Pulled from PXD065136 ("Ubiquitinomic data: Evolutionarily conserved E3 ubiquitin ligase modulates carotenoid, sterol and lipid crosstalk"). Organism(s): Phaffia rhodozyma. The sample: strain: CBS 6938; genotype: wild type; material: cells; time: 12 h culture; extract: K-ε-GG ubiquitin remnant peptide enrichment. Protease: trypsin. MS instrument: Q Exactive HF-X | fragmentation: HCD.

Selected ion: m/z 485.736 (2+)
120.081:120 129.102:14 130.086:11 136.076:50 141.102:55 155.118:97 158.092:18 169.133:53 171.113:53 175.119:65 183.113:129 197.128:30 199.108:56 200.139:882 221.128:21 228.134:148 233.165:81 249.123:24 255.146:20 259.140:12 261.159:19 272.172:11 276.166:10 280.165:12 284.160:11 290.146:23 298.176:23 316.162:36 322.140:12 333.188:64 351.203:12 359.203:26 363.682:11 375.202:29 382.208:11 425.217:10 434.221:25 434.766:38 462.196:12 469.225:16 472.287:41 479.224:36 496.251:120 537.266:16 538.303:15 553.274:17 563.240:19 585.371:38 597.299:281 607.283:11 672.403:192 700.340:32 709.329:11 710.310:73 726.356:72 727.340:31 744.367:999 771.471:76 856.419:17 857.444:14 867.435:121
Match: FIFTGDDR - 90%
PTMs: none; Formula: C44H63N11O14; Calculated monoisotopic mass: 969.4556 Da; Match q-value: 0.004
Explained peaks: 120.08 is imm. F; 158.09 is y1-NH3; 175.12 is y1; 233.17 is a2; 261.16 is b2; 290.15 is y2; 462.20 is y4; 563.24 is y5; 710.31 is y6
Likely interfering peptide: TPVSLLSPR, 2+, precursor 485.29. Ions: 199.11 is b2; 272.17 is y2; 298.18 is b3; 359.20 is y3; 472.29 is y4; 585.37 is y5; 672.40 is y6; 771.47 is y7